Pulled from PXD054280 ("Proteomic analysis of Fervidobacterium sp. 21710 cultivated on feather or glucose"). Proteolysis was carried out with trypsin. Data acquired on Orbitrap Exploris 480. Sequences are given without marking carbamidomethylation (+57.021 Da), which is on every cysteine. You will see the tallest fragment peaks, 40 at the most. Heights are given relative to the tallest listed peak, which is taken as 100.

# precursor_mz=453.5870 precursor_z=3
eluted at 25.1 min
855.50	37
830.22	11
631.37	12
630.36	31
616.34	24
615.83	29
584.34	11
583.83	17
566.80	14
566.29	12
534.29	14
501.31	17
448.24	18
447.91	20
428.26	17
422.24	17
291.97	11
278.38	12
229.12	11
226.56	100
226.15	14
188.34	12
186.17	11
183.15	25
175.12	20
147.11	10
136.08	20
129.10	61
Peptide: KVEM[+15.9949]PKENIVR 99%
Calculated mass: 1357.7388 Da
Error: +0.3 ppm
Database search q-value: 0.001
Neutral mass: 1357.739 Da
Order taken from the database: E3-M4, P5-K6, N8-V10
Peak annotations: 175.12 (y1+), 501.31 (y4+), 630.36 (y5+), 855.50 (y7+), 428.26 (y7++), 566.29 (y9++), 615.83 (y10++), 534.29 (y9-CH4SO++), 583.83 (y10-CH4SO++), 447.91 (parent-NH3+++)